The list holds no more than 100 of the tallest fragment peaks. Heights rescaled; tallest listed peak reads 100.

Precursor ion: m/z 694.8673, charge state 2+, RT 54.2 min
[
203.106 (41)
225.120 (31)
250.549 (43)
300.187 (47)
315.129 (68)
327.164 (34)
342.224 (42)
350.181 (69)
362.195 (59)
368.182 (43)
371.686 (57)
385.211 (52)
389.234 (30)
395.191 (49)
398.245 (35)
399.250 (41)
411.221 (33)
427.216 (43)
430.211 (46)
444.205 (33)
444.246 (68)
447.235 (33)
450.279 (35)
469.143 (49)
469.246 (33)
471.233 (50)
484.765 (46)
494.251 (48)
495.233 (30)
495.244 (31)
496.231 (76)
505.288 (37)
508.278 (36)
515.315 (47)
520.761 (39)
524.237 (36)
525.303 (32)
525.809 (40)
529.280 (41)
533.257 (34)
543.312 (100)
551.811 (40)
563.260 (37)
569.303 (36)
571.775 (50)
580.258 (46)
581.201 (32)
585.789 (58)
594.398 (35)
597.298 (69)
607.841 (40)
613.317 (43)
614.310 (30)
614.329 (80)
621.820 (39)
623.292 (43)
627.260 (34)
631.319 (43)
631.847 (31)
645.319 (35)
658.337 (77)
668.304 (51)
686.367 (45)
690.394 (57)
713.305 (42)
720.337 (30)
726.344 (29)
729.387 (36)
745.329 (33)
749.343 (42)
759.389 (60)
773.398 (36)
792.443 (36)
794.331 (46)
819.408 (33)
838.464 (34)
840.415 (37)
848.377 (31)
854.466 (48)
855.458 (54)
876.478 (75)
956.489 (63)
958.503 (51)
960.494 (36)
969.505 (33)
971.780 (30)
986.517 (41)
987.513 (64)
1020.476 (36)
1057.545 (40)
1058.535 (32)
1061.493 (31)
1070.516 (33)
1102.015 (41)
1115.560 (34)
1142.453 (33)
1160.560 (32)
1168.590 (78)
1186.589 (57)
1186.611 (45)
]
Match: TTLQVDTLNAELA
Conf.: confident
Modifications: none; Precursor mass error: +0.4 ppm; Backbone bonds with an ion: 8 of 12; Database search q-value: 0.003; Specificity: one end was not made by the enzyme; Order not fixed by the main ion series: L3-Q4, L8-N9, L12-A13
Peak assignments: b5 (543.312); b11-H2O (1168.590); b6 (658.337); int(NAE) (315.129); b4 (444.246); b7 (759.389); b11 (1186.589); b8-NH3 (855.458); y4-H2O (385.211); b8-H2O (854.466); a5 (515.315); y11 (1186.611); prec-NH3++ (686.367); b4-NH3 (427.216); y6-NH3 (613.317); b2 (203.106); b9 (986.517); b10 (1057.545); int(QVDT) (444.205); b9-NH3 (969.505); b5-H2O (525.303)

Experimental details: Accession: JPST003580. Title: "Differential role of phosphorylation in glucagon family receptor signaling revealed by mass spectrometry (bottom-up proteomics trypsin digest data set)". The sample was sourced from Homo sapiens. Sample conditions: strain: FreeStyle 293-F; material: cells; treatment: vehicle (DMSO); time: 10 min. Digestion protease: trypsin.